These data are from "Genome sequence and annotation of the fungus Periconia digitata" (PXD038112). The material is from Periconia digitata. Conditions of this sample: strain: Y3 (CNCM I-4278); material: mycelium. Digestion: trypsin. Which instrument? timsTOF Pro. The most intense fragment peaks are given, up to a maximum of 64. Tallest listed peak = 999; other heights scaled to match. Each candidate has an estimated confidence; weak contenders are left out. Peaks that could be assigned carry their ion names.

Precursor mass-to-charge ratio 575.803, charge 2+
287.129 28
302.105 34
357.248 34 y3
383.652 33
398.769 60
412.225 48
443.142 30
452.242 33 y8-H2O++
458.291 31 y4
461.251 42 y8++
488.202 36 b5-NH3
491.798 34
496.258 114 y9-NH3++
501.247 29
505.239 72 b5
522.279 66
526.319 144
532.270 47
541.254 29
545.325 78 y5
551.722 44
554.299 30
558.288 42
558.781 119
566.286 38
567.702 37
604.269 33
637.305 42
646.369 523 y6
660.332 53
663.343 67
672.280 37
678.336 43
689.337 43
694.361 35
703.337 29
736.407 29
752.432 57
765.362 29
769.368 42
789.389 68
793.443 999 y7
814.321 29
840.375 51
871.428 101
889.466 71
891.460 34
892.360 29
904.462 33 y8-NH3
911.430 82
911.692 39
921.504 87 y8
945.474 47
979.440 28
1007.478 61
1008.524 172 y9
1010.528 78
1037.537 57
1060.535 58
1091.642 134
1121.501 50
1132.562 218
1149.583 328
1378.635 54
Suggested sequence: AASQFTSTLPK
P(correct): 0.99
Elemental formula: C51H83N13O17; Calculated mass: 1149.6030 Da; Backbone bonds with an ion: 7 of 10; Protein match: TFIID-31kDa-domain-containing protein (PDIGIT_LOCUS13019, A0A9W4UPP9); Location: 164-174; Species: Periconia digitata; Stretches of unproven order: L9-K11